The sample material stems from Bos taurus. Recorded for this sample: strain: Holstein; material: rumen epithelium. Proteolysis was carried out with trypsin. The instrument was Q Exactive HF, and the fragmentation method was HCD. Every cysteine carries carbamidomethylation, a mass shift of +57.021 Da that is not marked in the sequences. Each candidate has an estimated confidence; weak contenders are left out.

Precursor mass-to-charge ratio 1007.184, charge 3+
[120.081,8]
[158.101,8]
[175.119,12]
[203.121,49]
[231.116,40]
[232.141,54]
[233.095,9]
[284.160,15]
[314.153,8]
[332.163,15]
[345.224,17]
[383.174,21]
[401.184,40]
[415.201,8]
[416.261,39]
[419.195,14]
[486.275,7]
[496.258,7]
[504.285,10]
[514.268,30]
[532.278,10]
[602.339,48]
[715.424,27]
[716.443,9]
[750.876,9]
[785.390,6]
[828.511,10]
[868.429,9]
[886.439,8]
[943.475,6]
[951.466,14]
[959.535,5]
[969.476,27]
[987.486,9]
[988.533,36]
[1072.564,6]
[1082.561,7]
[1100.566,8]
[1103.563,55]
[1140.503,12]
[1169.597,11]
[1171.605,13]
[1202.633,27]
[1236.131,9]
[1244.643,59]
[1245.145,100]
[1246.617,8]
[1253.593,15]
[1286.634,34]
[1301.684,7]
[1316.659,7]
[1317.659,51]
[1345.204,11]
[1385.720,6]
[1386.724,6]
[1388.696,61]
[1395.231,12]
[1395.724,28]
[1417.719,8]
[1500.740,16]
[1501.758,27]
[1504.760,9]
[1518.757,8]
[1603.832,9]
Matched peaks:
ion	m/z
Imm-F	120.08
y1	175.12
a2	203.12
b2	231.12
y2	232.14
b3-H2O	314.15
b3	332.16
y3	345.22
b4-H2O	401.18
y4	416.26
b4	419.20
a5	504.29
b5-H2O	514.27
b5	532.28
y5	602.34
y6	715.42
b14-H2O++	750.88
y7	828.51
y8	988.53
y9	1103.56
b11	1169.60
y10	1202.63
y22-NH3++	1236.13
y22++	1244.64
y22++ M+1	1245.15
b12	1316.66
y11	1317.66
y12	1388.70
b13	1417.72
b14-H2O	1500.74
b14	1518.76
Sequence: MVTSIPGREPTFTTIADVDCLLWAIGR
Probability correct: 99%
Modified residues: only the fixed ones
Elemental formula: C134H215N35O40S2
Calculated monoisotopic mass: 3018.5307 Da
Cleavages seen: 20 of 26
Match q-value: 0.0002
Source protein: Glutathione reductase (GSR, E1BKZ1)
Observed mass: 3018.530 Da